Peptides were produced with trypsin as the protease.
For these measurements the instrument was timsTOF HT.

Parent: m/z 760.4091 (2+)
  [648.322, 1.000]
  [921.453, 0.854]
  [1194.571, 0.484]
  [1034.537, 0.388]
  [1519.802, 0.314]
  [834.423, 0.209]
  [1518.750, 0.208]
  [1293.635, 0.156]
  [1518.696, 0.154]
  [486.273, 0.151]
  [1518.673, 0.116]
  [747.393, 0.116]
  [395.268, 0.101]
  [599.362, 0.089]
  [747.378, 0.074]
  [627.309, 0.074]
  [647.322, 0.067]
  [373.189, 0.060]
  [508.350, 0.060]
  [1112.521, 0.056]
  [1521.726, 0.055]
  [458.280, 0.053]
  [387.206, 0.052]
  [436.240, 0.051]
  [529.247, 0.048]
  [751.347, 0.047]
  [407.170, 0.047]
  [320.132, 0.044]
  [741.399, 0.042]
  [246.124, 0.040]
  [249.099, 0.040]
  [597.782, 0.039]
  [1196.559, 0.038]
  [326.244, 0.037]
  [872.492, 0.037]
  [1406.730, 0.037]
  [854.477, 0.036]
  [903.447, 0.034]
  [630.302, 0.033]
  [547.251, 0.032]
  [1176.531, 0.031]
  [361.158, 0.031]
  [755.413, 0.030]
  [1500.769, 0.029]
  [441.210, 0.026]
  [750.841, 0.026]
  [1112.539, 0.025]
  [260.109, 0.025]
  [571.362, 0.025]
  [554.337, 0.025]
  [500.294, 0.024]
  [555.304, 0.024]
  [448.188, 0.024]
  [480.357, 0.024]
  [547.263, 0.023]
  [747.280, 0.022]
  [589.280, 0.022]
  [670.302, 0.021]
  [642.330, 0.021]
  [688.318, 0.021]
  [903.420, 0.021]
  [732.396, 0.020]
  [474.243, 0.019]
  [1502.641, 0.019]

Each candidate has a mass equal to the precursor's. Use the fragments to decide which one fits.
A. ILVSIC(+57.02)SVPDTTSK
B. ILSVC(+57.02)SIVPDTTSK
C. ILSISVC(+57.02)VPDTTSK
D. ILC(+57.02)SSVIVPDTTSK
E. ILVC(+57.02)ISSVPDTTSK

E fits best. Match counts for b and y ions: 11 for A, 7 for B, 8 for C, 9 for D and 15 for E.

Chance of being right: 0.99
Marked peaks:
436.240: y4
648.322: y6
747.393: y7
834.423: y8
921.453: y9
1034.537: y10
1194.571: y11
597.782: y11^2
1293.635: y12
647.322: y12^2
1406.730: y13
326.244: b3
486.273: b4
599.362: b5
872.492: b8
630.302: y6-H2O
903.447: y9-H2O
589.280: y11-NH3^2
755.413: b7-H2O
854.477: b8-H2O
458.280: a4
571.362: a5
1519.802: precursor
260.109: int VC(+57.02)
373.189: int LVC(+57.02)
448.188: int C(+57.02)ISS